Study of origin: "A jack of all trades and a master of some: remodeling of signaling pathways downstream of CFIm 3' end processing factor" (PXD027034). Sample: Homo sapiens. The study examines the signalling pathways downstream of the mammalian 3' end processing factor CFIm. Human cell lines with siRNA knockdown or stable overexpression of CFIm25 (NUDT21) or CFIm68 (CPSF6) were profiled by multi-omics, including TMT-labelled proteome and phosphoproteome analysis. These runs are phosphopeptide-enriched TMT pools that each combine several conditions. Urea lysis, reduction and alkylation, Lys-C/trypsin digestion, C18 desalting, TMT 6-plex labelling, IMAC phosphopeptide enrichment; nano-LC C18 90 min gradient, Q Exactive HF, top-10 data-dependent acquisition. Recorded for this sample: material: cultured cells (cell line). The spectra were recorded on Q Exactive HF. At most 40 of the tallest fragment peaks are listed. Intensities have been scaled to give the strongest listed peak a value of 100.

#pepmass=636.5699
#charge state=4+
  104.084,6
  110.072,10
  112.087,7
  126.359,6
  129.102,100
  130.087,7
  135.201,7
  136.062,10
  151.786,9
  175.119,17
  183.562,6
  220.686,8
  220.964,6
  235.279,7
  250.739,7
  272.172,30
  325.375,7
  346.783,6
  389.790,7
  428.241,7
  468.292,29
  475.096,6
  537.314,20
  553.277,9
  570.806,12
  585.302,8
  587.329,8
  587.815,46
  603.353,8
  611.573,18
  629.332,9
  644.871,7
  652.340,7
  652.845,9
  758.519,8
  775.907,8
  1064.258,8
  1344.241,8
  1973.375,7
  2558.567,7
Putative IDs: no confident match
Neutral mass: 2542.250 Da